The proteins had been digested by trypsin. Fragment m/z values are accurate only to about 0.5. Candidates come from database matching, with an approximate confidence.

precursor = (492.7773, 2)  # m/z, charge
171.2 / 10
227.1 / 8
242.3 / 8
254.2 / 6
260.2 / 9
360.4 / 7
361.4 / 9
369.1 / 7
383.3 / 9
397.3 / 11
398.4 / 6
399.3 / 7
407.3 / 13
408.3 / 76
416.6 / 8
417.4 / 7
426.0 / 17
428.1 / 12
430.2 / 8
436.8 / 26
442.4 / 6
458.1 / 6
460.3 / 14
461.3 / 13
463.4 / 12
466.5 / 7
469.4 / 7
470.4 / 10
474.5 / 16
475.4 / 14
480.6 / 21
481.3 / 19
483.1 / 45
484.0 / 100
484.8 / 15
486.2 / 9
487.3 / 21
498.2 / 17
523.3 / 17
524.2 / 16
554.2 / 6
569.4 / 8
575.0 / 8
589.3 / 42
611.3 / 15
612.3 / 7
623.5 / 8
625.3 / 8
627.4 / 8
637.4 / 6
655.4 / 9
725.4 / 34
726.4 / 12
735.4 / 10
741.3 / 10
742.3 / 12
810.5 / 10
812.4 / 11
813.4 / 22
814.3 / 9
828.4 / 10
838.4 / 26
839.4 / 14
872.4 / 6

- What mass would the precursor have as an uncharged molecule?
  The expression (m/z − 1.00728) × 2 evaluates to 983.540 Da.

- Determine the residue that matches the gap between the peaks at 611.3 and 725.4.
  Gap: 114.1 | Match: asparagine (N) | Residue mass: 114.0

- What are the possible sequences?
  {"RPEDINLK": 0.99}

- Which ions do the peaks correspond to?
  242.3  y(2)-H2O
254.2  b(2)
260.2  y(2)
383.3  b(3)
484.0  precursor-H2O++
487.3  y(4)
498.2  b(4)
611.3  b(5)
612.3  b(5) 13C
725.4  b(6)
726.4  b(6) 13C
828.4  y(7)
838.4  b(7)
839.4  b(7) 13C

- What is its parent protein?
  Integrin-linked protein kinase (CGI_10015503, K1QR98), residues 386 to 393 (not unique: other genes encoding it, 3).